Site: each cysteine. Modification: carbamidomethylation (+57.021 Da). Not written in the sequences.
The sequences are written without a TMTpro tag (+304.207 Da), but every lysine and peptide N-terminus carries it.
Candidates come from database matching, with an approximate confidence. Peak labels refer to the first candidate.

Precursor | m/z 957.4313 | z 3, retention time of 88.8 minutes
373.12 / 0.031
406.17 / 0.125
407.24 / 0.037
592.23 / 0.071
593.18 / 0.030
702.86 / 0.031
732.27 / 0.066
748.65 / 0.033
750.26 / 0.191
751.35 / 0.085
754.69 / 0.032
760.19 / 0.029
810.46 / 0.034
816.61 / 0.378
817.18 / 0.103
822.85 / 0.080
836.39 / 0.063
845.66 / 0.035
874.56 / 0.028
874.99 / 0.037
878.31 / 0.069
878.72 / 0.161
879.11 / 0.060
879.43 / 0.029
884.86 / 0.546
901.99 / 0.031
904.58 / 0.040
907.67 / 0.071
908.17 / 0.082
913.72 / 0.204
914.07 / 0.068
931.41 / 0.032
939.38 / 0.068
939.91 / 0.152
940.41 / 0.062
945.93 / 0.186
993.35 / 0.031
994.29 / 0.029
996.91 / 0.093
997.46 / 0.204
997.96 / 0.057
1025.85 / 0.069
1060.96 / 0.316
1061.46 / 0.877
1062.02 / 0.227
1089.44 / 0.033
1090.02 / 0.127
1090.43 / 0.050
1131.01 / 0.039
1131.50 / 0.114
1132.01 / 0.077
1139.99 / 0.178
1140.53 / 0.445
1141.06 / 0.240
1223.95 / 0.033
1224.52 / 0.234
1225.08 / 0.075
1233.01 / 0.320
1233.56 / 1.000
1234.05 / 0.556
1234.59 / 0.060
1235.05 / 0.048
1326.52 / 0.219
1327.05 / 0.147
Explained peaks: 406.17 y(3) +WSN, 592.23 y(4) +W, 750.26 y(6) +GT, 878.31 y(8) +GA, 993.35 y(9) +D, 939.91 b(14)(2+), 996.91 b(15)(2+) +D, 1061.46 b(17)(2+) +GA, 1089.44 b(18)(2+) +G, 1139.99 b(19)(2+) +T, 1233.01 b(20)(2+) +W, 1326.52 b(21)(2+) +W, 732.27 y(6)-18, 810.46 b(5)-17, 1131.50 b(19)-17(2+) or b(19)-18(2+), 1224.52 b(20)-17(2+) or b(20)-18(2+), 407.24 y(3) M+1, 593.18 y(4) M+1, 751.35 y(6) M+1
Peptide matches:
1. NGSTYYFLTAGHCTDGAGTWWSN: firm
Formula: C122[13C]7H177N31[15N]2O40S
Calculated mass: 2869.2727 Da
Precursor error: -0.2 ppm
Intensity explained: 32%
Backbone bonds with an ion: 7 of 22
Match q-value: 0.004
Organism: Streptomyces formicae
Cleavage: one end was not made by the enzyme

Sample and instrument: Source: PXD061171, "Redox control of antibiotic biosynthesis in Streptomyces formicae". Sample from Streptomyces formicae. Conditions of this sample: material: whole-cell biomass; medium: SFM agar; time: 5 days growth. The digesting enzyme was trypsin. Instrument: Orbitrap Eclipse, CID. MS2 resolution: low (0.5 m/z tolerance).